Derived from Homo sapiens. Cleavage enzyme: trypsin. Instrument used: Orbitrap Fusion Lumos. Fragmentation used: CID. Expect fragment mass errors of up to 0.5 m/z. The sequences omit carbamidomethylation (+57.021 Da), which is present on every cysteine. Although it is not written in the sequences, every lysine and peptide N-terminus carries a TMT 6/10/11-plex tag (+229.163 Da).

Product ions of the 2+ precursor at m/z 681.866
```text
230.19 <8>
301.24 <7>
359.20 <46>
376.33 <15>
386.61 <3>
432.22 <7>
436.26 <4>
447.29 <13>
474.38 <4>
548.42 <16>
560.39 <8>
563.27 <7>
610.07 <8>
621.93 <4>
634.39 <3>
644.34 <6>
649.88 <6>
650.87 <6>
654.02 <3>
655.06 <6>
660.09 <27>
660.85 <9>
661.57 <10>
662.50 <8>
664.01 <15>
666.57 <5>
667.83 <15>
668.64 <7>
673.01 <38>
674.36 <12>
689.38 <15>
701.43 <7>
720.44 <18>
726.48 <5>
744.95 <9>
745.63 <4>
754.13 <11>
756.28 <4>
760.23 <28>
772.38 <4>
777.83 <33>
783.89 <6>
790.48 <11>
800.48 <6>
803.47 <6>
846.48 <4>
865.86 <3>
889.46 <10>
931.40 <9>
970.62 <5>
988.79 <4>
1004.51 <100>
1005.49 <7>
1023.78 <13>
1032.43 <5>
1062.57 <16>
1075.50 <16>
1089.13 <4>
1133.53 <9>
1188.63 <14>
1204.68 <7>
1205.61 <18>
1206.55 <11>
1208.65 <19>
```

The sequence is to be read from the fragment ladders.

Taking the precursor at m/z 681.866 with its charge of 2+, we get a neutral mass of 1361.717 Da.

y series, read from the C-terminus, starting from water plus a proton (19.018):
y? 359.20: +340.18 = a gap of unknown composition
y? 474.38: +115.18 = D
y? 674.36: +199.98 = a gap, perhaps A + E, or L/I + S, or T + V
y? 803.47: +129.11 = E
y? 931.40: +127.93 = Q
y? 1062.57: +131.17 = M
From the last y ion up to MH+: 300.15 = A with the terminal +229.16

From the N-terminus, the b series, with one proton (1.007) as its origin:
b1 301.24: +300.23 = A with the terminal +229.16
b2 432.22: +130.98 = M
b3 560.39: +128.17 = Q
b4 689.38: +128.99 = E
b5 790.48: +101.10 = T
b6 889.46: +98.98 = V
b7 1004.51: +115.05 = D
b8 1075.50: +70.99 = A
b9 1188.63: +113.13 = L/I
Difference between MH+ less water and the last b ion: 156.08 = R

Record: peptide AMQETVDALR, matched; mass 1361.718 Da, calculated. The masses do not tell L from I, so that choice is not read from the ladders.

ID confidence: very high, 99%
Peak identities: y3 (359.20) | y4 (474.38) | y6 (674.36) | y7 (803.47) | y8 (931.40) | y9 (1062.57) | b1 (301.24) | b2 (432.22) | b3 (560.39) | b4 (689.38) | b5 (790.48) | b6 (889.46) | b7 (1004.51) | b8 (1075.50) | b9 (1188.63) | b5-H2O (772.38) | prec-H2O++ (673.01) | b7 isotope (1005.49)